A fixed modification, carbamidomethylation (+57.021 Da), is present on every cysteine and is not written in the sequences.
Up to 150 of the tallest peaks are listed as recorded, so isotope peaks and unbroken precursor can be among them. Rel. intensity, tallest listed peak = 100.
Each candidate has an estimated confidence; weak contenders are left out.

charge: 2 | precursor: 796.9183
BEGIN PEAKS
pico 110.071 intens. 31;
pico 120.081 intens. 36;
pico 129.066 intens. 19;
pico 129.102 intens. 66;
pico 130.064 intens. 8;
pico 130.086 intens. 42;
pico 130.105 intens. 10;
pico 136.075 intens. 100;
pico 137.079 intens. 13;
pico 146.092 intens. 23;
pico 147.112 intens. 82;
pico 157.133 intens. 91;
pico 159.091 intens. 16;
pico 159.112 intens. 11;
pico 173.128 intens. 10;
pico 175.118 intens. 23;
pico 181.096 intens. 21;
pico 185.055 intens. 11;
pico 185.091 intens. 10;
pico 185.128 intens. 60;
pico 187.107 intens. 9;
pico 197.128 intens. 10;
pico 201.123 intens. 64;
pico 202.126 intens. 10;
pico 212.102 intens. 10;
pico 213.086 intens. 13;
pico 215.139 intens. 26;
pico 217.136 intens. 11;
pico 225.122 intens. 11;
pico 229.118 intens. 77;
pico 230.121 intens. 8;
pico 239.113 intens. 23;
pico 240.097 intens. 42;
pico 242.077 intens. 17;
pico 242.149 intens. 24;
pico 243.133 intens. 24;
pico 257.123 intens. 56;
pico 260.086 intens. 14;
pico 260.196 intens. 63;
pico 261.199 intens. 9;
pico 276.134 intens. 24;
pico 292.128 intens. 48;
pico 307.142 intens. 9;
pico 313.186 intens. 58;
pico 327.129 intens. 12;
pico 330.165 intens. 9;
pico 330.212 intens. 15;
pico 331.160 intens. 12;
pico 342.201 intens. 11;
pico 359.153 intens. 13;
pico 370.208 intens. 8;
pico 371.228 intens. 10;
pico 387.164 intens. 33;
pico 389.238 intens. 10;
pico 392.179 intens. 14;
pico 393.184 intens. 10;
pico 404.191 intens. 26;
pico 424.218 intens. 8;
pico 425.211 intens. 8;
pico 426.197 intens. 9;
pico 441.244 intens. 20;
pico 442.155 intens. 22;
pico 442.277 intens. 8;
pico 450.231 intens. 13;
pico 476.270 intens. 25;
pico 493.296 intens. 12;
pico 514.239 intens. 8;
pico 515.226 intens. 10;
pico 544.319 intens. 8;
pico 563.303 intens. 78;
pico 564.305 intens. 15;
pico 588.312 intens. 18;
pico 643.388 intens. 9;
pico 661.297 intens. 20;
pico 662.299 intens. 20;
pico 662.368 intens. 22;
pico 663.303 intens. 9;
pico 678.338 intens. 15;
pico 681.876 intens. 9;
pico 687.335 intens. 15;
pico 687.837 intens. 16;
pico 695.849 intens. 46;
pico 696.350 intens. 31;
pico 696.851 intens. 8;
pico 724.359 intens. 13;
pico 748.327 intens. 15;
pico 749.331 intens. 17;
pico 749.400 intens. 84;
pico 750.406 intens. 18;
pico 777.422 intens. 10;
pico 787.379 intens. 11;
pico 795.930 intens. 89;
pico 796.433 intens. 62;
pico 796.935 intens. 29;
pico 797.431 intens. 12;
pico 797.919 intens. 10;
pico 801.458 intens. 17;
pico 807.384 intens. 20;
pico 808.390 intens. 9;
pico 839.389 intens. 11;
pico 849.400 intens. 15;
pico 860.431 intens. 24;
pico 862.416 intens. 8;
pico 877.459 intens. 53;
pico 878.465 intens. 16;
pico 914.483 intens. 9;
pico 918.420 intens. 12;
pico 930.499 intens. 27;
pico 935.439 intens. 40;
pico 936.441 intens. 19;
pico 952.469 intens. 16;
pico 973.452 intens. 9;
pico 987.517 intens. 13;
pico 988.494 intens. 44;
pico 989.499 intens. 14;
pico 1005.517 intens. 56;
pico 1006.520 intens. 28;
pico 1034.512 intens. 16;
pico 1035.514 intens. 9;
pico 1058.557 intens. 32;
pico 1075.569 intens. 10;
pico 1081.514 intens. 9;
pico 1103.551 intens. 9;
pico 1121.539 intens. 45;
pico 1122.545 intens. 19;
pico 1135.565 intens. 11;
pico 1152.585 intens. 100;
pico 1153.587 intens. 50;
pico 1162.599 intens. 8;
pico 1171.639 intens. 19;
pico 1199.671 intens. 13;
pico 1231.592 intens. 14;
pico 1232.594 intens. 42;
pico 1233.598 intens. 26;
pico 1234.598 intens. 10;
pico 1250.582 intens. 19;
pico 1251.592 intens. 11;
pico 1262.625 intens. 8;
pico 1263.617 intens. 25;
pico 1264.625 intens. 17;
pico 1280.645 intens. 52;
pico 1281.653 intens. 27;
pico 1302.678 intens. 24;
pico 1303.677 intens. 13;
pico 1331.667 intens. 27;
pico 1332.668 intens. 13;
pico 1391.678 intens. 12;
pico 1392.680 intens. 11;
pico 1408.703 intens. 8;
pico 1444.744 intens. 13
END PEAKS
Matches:
1. ALQQFQQSVSSELK 0.99
PTMs: none; Elemental formula: C69H113N19O24; Error: +0.9 ppm; Intensity explained: 48%; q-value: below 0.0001; From protein: Epithelial splicing regulatory protein 2 (ESRP2, A0A671VGH8); Residues the ladder does not order: A1-L2
Matched peaks: F immonium at 120.08; y1-H2O at 129.10; y1-NH3 at 130.09; y1-H2O M+1 at 130.11; y1 at 147.11; a2 at 157.13; internal-SV-CO at 159.11; b2 at 185.13; internal-SV at 187.11; internal-EL-CO at 215.14; internal-EL-H2O at 225.12; internal-LQ at 242.15; internal-EL at 243.13; internal-QQ at 257.12; y2 at 260.20; y2 M+1 at 261.20; internal-QF at 276.13; b3 at 313.19; internal-SEL at 330.17; internal-LQQ at 370.21; y3-H2O at 371.23; y3 at 389.24; internal-QQF at 404.19; b4-NH3 at 424.22; b4 at 441.24; y4 at 476.27; y5 at 563.30; y5 M+1 at 564.31; b5 at 588.31; y6 at 662.37; y12-H2O++ at 695.85; y12-H2O++ M+1 at 696.35; y12-H2O++ M+2 at 696.85; y7 at 749.40; y7 M+1 at 750.41; y8-NH3 at 860.43; y8 at 877.46; y8 M+1 at 878.47; y9-NH3 at 988.49; y9-NH3 M+1 at 989.50; y9 at 1005.52; y9 M+1 at 1006.52; y10-NH3 at 1135.57; y10 at 1152.59; y10 M+1 at 1153.59; y11-H2O at 1262.63; y11-NH3 at 1263.62; y11-NH3 M+1 at 1264.63; y11 at 1280.65; y11 M+1 at 1281.65; y12-NH3 at 1391.68; y12-NH3 M+1 at 1392.68; y12 at 1408.70

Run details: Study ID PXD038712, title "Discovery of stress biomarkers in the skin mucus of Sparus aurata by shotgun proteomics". The biological material was derived from Sparus aurata. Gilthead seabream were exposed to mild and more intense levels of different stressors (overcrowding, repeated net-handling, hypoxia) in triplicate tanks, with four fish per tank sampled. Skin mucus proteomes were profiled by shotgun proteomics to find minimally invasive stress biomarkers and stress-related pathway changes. Digestion: trypsin. Source instrument: Q Exactive.